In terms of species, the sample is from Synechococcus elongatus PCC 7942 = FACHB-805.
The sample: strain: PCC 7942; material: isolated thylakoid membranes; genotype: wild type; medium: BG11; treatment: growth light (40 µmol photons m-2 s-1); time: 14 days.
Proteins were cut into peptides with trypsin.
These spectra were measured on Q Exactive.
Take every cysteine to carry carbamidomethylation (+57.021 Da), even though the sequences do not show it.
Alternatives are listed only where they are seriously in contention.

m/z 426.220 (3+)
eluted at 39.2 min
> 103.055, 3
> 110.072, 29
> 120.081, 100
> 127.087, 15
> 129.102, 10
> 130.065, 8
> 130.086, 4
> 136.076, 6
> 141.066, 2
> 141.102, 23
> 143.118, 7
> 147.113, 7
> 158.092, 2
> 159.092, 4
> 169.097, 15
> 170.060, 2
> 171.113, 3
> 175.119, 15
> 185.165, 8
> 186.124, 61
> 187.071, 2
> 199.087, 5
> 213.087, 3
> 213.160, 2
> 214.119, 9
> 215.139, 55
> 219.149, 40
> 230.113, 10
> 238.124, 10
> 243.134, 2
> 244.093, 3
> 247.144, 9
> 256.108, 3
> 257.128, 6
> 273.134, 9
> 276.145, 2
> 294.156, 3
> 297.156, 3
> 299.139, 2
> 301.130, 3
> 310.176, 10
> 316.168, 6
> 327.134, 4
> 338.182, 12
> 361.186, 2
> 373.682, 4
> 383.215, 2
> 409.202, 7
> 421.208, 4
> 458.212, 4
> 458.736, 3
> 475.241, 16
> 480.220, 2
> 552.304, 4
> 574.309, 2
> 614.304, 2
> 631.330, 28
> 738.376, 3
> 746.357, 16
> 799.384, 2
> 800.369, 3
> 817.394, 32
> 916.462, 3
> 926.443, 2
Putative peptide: NVFVADGVHYR, near certain, 99%
Chemical formula: C58H85N17O16
Matched intensity: 67%
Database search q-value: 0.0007
Species: Synechococcus elongatus
Fragment annotation:
ion	m/z
F immonium	120.081
a2	186.124
internal VF-CO	219.149
y7	817.394
H immonium	110.072
y5	631.330
y6	746.357
y3	475.241
y1	175.119
y2	338.182
y3++	238.124
internal VF	247.144
internal HY-CO	273.134
b2	214.119
internal VA-CO	143.118
y7++	409.202
Y immonium	136.076
y5++	316.168
y6++	373.682
y3-NH3	458.212
internal VA	171.113
y8++	458.736
y8	916.462
internal HY	301.130
y7-NH3	800.369
internal ADG	244.093
internal GVH	294.156
y5-NH3	614.304
y4	574.309
b3	361.186
y1-NH3	158.092
y7-H2O	799.384
internal AD	187.071